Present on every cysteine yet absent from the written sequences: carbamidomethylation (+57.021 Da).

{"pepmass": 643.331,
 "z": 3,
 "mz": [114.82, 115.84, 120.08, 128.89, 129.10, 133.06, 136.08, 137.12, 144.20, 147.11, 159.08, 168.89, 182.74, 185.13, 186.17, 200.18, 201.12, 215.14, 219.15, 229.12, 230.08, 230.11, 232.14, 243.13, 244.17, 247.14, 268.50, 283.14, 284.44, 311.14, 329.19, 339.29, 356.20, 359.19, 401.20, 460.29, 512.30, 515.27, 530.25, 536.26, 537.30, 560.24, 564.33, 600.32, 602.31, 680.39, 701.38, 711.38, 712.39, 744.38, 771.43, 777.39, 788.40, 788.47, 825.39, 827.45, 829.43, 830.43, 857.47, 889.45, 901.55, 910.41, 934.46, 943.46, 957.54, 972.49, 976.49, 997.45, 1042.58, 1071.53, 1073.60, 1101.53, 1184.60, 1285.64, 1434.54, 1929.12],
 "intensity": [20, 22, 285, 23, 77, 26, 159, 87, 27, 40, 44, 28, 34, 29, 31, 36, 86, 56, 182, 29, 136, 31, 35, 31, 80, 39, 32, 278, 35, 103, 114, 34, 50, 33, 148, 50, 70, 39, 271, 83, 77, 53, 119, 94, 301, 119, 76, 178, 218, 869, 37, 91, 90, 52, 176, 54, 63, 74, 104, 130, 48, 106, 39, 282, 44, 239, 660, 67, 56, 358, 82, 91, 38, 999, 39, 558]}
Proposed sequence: FVK[Label:13C(6)15N(2)]EPAFEDITLESER[Label:13C(6)15N(4)]
Estimated probability: 0.99
Close rivals: none
Modified residues: a heavy SILAC label on K3 and a heavy SILAC label on R16
Formula: C74[13C]12H132N14[15N]6O29
Monoisotopic mass: 1926.9694 Da
Matched intensity: 44%
Bonds covered: 11 of 15
Protein match: Pre-mRNA-processing factor 40 homolog A (PRPF40A, O75400)
Order not shown by the fragments: F1-V2, K3-E4, P5-A6, S14-E15
What each peak is:
120.08 imm F
185.13 y1
201.12 internal-DI-CO
215.14 internal-IT
219.15 a2
229.12 internal-DI
243.13 internal-LE
247.14 b2
401.20 y3
512.30 b4
530.25 y4
536.26 b9^2
560.24 internal-PAFED
680.39 b6
744.38 y6
827.45 b7
857.47 y7
972.49 y8
1071.53 b9
1101.53 y9
1184.60 b10
1285.64 b11

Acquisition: The sample was sourced from Homo sapiens. Proteolysis: trypsin. Instrument of acquisition: Orbitrap Fusion Lumos. Note that fragments of known charge are reported as if singly charged.